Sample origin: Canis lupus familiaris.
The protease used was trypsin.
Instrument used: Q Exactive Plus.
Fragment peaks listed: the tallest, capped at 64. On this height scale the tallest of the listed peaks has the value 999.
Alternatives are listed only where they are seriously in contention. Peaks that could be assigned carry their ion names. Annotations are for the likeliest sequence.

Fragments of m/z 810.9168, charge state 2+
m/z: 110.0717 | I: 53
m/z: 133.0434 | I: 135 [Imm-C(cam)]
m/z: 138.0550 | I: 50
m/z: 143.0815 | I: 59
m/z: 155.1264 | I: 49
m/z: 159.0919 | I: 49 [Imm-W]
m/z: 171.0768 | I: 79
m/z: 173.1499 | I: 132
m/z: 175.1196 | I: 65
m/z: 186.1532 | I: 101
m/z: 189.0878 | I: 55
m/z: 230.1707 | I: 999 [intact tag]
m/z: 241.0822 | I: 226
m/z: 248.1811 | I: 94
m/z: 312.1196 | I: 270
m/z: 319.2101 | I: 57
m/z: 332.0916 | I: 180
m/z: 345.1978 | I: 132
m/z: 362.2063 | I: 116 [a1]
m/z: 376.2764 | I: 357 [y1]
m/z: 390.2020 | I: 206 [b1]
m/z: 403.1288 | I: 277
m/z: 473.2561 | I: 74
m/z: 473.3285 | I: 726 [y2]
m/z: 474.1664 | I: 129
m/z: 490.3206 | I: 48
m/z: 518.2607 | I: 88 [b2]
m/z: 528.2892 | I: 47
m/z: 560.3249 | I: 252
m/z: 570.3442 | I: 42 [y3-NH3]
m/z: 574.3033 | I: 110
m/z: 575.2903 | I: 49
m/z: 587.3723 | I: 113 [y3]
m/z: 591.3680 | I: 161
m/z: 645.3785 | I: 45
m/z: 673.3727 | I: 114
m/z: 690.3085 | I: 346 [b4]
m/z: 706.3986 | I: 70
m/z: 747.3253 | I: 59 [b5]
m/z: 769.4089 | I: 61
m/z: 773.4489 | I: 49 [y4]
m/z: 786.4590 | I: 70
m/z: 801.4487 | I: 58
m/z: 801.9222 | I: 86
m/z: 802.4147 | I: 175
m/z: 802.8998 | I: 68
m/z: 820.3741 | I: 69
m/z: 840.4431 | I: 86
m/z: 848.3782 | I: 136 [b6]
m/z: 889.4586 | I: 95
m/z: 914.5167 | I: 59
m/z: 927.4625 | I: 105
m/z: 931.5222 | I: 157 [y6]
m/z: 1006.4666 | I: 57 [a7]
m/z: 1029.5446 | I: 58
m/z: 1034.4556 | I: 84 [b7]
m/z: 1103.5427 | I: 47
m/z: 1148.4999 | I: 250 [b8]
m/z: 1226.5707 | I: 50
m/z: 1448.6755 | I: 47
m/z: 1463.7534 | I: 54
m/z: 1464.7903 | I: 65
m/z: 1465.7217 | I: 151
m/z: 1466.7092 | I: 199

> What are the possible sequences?
(tmt)-C(cam)QGDGTWNPK(tmt)
Assignment confidence: high, 99%

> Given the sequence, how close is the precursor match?
Error in ppm: +3.6 (calculated m/z 810.9139).

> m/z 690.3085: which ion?
The m/z 690.3085 peak is b4, meaning the first 4 residues (CQGD), charge 1+.

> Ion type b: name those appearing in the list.
b1, b2, b4, b5, b6, b7 and b8.